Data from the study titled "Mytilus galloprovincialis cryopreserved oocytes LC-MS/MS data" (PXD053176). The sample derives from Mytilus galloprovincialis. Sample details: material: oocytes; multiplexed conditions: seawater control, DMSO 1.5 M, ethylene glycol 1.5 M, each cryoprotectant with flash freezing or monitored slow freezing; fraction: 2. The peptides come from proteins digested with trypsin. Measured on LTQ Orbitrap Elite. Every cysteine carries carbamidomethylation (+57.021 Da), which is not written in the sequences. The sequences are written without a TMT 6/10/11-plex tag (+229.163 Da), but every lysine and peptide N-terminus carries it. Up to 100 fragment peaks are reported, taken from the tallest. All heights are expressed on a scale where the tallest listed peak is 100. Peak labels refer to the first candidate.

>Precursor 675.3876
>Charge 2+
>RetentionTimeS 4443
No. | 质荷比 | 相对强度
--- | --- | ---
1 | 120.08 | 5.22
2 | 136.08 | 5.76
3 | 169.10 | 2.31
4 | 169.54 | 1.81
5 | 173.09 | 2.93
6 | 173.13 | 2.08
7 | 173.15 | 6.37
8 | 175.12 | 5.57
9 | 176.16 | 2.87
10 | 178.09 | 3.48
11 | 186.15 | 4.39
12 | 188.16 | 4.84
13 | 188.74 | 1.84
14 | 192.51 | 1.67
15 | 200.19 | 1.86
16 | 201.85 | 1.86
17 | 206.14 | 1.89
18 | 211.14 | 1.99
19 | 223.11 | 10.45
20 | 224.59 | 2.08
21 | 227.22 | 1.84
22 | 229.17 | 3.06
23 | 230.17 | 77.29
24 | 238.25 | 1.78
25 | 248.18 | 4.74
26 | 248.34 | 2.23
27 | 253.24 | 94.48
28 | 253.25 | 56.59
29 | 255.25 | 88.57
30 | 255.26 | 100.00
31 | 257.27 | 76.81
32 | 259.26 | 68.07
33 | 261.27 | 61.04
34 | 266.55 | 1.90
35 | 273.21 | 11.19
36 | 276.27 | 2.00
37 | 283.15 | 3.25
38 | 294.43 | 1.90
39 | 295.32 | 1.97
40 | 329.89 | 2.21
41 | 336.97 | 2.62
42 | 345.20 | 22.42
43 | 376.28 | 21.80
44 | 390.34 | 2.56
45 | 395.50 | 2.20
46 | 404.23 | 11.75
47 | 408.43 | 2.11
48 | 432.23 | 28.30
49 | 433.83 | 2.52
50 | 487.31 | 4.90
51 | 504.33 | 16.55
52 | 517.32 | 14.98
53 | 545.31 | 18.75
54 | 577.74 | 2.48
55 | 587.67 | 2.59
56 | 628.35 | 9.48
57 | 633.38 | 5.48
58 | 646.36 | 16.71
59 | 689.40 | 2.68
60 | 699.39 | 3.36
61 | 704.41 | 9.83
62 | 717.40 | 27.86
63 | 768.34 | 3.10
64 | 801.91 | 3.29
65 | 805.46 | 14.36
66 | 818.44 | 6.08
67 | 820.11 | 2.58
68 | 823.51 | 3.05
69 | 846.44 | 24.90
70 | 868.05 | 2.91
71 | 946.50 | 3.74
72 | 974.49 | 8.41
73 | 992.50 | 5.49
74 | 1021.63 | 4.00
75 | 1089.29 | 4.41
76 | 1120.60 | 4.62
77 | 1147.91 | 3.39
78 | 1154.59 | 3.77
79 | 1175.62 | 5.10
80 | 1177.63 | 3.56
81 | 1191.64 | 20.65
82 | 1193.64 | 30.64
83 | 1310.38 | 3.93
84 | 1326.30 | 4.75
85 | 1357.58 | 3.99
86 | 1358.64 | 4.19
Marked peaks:
m/z 376.28: y1
m/z 504.33: y2
m/z 633.38: y3
m/z 704.41: y4
m/z 805.46: y5
m/z 345.20: b1
m/z 432.23: b2
m/z 545.31: b3
m/z 646.36: b4
m/z 717.40: b5
m/z 846.44: b6
m/z 974.49: b7
m/z 487.31: y2-17
m/z 628.35: b4-18
m/z 699.39: b5-18
m/z 404.23: a2
m/z 517.32: a3
m/z 689.40: a5
m/z 818.44: a6
m/z 230.17: tag ion
Match: DSLTAEQK
Assignment confidence: 99%
Not ruled out: nothing close
Formula: C52[13C]8H102N12[15N]2O20
Precursor mass error: +0.2 ppm
Bond coverage: 7 of 7
From protein: HMG box domain-containing protein (MGAL_10B020397, A0A8B6ENN9)
Location: 127-134
Species: Mytilus galloprovincialis
Precursor neutral mass: 1348.761 Da
Residues the ladder does not order: none